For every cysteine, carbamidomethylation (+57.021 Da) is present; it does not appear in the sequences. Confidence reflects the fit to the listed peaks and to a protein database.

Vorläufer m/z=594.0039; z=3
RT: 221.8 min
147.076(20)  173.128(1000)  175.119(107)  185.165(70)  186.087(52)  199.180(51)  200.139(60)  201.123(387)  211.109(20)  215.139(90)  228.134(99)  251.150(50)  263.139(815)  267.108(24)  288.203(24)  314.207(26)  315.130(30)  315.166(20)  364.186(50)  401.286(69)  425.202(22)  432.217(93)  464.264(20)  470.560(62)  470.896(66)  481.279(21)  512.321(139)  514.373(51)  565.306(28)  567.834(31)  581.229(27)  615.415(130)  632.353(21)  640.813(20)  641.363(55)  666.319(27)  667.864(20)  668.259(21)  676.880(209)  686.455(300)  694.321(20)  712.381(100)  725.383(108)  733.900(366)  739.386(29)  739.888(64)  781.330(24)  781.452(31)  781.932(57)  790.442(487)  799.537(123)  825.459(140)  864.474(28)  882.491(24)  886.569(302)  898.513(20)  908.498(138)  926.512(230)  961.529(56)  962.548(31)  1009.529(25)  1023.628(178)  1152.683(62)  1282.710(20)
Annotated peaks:
173.128  a(2)
790.442  y(14)++
201.123  b(2)
733.900  y(13)++
886.569  y(8)
686.455  y(6)
676.880  y(12)++
1023.628  y(9)
512.321  y(9)++
615.415  y(5)
799.537  y(7)
725.383  y(13)-NH3++
175.119  y(1)
228.134  int(LN)
215.139  int(TL)
401.286  y(3)
1152.683  y(10)
200.139  int(LN-CO)
781.932  y(14)-NH3++
641.363  y(11)++
186.087  int(NA)
514.373  y(4)
567.834  y(10)-H2O++
315.130  int(NAE)
314.207  b(3)
267.108  int(EH)
288.203  y(2)
632.353  y(11)-H2O++
481.279  b(5)-H2O
Assignment: SLLNAEEHSIATLLLR (99%)
Formula: C78H134N22O25
Monoisotopic mass: 1778.9890 Da
Error: +0.5 ppm
Intensity explained: 65%
Backbone bonds with an ion: 14 of 15
Measured neutral mass: 1778.990 Da

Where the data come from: Organism of origin: Homo sapiens. Sample details: material: peripheral blood mononuclear cell nuclear extract; treatment: none (nuclear proteome); extract: nuclear extract, FASP digest; method: label-free, SAX fractionation; fraction: SAX pH 5. Fragmentation technique: HCD.